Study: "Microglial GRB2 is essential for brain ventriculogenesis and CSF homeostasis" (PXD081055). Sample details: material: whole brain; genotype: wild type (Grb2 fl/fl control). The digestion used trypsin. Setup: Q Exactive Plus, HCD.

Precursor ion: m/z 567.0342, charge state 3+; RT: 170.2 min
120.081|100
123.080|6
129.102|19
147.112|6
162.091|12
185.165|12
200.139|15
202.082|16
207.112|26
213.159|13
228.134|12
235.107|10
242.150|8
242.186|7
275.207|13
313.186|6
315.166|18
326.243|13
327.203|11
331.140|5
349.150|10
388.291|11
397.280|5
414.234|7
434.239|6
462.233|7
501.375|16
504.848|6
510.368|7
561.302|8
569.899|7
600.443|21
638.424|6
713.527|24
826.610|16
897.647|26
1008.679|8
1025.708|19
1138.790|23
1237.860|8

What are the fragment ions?
  147.11 y_1 +K
  275.21 y_2 +K
  388.29 y_3 +L
  501.38 y_4 +L
  600.44 y_5 +V
  713.53 y_6 +L
  826.61 y_7 +L
  897.65 y_8 +A
  1025.71 y_9 +Q
  1138.79 y_10 +L
  569.90 y_10++
  1237.86 y_11 +V
  235.11 b_2 +FS
  349.15 b_3 +N
  462.23 b_4 +L
  561.30 b_5 +V
  129.10 y_1-H2O
  1008.68 y_9-NH3
  504.85 y_9-NH3++
  331.14 b_3-H2O
  207.11 a_2
  434.24 a_4
  185.17 internal LV-CO
  200.14 internal NL-CO
  202.08 internal SN
  213.16 internal LV
  228.13 internal NL
  242.15 internal LQ
  242.19 internal LK
  313.19 internal LQA
  315.17 internal SNL
  326.24 internal LVL
  327.20 internal NLV
  397.28 internal ALLV
  414.23 internal SNLV
  120.08 F immonium

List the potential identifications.
FSNLVLQALLVLLKK
ID confidence: confident, 99%

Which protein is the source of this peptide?
Vesicle-fusing ATPase (Nsf, P46460), residues 618 to 632.

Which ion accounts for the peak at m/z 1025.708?
m/z 1025.708 is y_9: the last 9 residues (QALLVLLKK), charge 1+.

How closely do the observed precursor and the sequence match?
Calc. m/z 567.0342, error 0.0 ppm.